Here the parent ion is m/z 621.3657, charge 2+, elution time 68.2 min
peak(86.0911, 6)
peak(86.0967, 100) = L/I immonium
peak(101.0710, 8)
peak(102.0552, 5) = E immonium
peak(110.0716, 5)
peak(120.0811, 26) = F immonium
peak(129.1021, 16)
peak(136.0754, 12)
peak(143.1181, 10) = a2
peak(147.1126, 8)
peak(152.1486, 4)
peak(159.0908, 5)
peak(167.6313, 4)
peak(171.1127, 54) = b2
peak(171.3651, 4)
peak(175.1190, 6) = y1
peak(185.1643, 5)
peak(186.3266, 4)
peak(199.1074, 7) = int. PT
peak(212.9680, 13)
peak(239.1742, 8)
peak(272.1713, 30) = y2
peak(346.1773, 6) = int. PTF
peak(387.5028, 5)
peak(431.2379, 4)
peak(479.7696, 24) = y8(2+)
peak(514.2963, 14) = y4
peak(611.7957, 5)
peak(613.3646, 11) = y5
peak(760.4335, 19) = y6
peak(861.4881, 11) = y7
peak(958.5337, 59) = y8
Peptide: VALPTFVLEPR (prob. 99%)
Chemical formula: C59H96N14O15 | Calculated mass: 1240.7180 Da | Mass error: -0.9 ppm | Matched intensity: 77% | Backbone bonds with an ion: 8 of 10 | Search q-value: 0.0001 | Taxon: Bos taurus | Precursor neutral mass: 1240.717 Da

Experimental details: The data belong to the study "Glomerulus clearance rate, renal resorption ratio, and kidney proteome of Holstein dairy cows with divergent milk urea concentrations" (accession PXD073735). The origin of the sample is Bos taurus. The sample: strain: German Holstein; material: kidney cortex and medulla; medium: total mixed ration, 15% crude protein. The sample was digested using trypsin. Instrument = Q Exactive HF.